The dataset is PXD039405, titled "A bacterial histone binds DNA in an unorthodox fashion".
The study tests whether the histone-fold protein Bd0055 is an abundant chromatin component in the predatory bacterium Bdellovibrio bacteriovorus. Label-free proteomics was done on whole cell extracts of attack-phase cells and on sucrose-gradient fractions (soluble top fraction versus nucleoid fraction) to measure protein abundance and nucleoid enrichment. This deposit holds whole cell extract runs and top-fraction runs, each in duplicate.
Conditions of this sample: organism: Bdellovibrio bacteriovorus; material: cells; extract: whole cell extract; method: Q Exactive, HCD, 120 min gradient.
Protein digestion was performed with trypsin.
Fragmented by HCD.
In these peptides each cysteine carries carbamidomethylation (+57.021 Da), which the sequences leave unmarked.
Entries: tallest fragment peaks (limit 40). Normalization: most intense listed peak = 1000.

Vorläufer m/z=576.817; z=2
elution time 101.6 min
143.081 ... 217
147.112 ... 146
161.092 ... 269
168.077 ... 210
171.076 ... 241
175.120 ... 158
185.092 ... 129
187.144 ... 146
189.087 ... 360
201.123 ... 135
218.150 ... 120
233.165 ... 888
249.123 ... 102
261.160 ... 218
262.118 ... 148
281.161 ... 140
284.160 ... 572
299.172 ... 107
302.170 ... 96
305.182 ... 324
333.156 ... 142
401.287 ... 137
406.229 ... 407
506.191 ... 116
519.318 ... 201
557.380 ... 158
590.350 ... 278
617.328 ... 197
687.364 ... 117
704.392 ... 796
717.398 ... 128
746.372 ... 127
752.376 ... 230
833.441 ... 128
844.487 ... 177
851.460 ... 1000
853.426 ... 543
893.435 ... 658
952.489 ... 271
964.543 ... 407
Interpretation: STLFNALTSAK
Match probability: 0.99
Modifications: none
Formula: C51H85N13O17
Cleavages seen: 9 of 10
Protein match: Ribosome-binding ATPase YchF (ychF, A0A1Z3N6N9)
Residues: 16-26
Species: Bdellovibrio bacteriovorus
Observed mass: 1151.619 Da
Labelled peaks: 851.460 y8, 233.165 internal LF-CO, 704.392 y7, 284.160 b3-H2O, 406.229 y4, 964.543 y9, 189.087 b2, 305.182 y3, 590.350 y6, 161.092 a2, 171.076 b2-H2O, 261.160 internal LF, 519.318 y5, 262.118 internal FN, 147.112 y1, 333.156 internal FNA, 201.123 y2-NH3, 218.150 y2, 687.364 y7-NH3, 299.172 internal NAL, 302.170 b3